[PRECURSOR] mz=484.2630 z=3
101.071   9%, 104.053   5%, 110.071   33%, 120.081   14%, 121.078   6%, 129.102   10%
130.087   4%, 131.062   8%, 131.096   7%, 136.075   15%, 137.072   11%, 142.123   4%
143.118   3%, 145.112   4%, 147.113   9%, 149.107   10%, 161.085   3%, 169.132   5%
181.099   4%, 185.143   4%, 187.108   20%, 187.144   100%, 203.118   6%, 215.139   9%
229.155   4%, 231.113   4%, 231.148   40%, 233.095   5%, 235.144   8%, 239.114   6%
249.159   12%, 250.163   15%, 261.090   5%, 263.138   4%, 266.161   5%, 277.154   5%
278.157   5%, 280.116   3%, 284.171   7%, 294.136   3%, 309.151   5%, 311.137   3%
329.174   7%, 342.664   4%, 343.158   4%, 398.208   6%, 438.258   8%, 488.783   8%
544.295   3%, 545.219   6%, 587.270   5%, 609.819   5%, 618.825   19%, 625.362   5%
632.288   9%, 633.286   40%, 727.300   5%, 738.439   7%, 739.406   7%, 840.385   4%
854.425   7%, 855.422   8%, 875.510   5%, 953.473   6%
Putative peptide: TIMETHIDILHK
Posterior probability: 99%
Molecular formula: C64H107N17O19S
Calculated mass: 1449.7650 Da
Error: +1.5 ppm
Matched intensity: 38%
Bonds covered: 6 of 11
Neutral mass: 1449.767 Da
Explained peaks: 104.053 (imm M); 110.071 (imm H); 129.102 (y1-H2O); 130.087 (y1-NH3); 147.113 (y1); 187.144 (a2); 215.139 (b2); 266.161 (y2-H2O); 284.171 (y2); 438.258 (y7^2+); 488.783 (y8^2+); 544.295 (y9-H2O^2+); 609.819 (y10-H2O^2+); 618.825 (y10^2+); 625.362 (y5); 875.510 (y7)

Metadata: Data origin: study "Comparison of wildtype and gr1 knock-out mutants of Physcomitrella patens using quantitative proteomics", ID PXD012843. In terms of species, the sample is from Physcomitrium patens. The digest was prepared with trypsin. Which instrument and fragmentation? Q Exactive and HCD.